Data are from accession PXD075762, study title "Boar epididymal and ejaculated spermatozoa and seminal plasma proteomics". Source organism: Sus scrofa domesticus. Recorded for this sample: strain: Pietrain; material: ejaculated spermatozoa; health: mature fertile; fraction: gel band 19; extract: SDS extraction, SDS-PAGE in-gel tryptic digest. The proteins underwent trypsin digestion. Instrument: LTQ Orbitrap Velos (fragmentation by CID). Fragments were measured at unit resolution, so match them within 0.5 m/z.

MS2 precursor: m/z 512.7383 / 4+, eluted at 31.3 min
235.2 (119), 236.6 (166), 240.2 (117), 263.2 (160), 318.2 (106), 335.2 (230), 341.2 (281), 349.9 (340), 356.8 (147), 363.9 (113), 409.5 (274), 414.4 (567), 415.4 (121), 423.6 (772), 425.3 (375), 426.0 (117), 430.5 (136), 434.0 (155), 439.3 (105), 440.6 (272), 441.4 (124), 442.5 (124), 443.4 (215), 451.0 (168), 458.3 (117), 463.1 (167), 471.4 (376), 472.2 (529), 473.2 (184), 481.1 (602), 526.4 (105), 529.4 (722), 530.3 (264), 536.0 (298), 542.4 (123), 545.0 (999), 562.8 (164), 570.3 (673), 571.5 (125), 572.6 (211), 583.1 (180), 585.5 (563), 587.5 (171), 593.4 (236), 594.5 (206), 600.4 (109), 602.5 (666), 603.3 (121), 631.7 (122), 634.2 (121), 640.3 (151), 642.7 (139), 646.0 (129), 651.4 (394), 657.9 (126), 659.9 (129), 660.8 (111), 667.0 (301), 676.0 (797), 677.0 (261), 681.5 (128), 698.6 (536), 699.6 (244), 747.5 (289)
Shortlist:
1. LGRNEKFDFGHW(diox)GHC(cam)R (90%)
Modified residues: dioxidation on W12 and carbamidomethylation on C15 | Theoretical neutral mass: 2046.9231 Da | Precursor error: +0.5 ppm | Backbone bonds with an ion: 9 of 15 | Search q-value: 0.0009 | Order not fixed by the main ion series: L1-E5, F9-G10, C15-R16
Marked peaks:
y2 335.2
y3 472.2
y4 529.4
y5 747.5
y8²⁺ 545.0
y9²⁺ 602.5
y10²⁺ 676.0
b5 570.3
b6 698.6
b6²⁺ 349.9
b7²⁺ 423.6
b8²⁺ 481.1
b10²⁺ 583.1
b11²⁺ 651.4
y3 M+1 473.2
y4 M+1 530.3
b6 M+1 699.6